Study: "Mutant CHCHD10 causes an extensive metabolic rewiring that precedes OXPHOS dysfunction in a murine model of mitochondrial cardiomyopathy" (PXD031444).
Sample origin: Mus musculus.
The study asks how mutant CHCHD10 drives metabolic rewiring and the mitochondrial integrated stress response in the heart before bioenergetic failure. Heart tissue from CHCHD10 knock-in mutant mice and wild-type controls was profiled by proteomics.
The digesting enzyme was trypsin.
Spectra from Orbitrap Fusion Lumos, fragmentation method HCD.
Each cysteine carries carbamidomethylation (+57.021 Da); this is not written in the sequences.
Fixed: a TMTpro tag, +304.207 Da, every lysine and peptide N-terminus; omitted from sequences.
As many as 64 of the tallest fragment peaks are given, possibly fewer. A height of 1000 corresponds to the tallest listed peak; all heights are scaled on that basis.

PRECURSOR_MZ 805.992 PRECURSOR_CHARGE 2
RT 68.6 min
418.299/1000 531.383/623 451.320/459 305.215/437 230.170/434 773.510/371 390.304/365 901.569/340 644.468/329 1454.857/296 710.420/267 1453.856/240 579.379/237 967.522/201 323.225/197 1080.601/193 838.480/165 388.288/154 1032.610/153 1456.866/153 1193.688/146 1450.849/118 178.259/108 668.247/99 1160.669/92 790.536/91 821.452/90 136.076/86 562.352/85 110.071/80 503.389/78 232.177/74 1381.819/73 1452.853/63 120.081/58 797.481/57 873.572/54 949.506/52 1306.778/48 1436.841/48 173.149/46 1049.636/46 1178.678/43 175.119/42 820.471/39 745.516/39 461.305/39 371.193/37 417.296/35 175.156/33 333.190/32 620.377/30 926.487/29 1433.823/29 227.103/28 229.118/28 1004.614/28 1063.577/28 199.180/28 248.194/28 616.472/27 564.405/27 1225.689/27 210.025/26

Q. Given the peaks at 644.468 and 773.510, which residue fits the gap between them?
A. The step is 129.042; glutamate (E) has residue mass 129.043 and matches it.

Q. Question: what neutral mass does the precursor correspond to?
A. Mass (neutral) 1609.969 Da, computed as (m/z − 1.00728) × 2.

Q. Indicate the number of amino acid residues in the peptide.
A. Peptide length = 8 residues.

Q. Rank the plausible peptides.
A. LILEQMQK, 99%

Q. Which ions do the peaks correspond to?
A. 305.215 (whole tag); 371.193 (int LEQ); 390.304 (a1); 418.299 (b1); 451.320 (y1); 503.389 (a2); 531.383 (b2); 562.352 (y2-NH3); 579.379 (y2); 616.472 (a3); 644.468 (b3); 710.420 (y3); 745.516 (a4); 773.510 (b4); 797.481 (parent-NH3++); 820.471 (y4-H2O); 821.452 (y4-NH3); 838.480 (y4); 873.572 (a5); 901.569 (b5); 949.506 (y5-H2O); 967.522 (y5); 1004.614 (a6); 1032.610 (b6); 1063.577 (y6-NH3); 1080.601 (y6); 1160.669 (b7); 1193.688 (y7)

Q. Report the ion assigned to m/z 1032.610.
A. The ion at m/z 1032.610 is b6, corresponding to the first 6 residues (LILEQM), charge 1+.

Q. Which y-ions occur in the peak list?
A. y1, y2, y3, y4, y5, y6 and y7.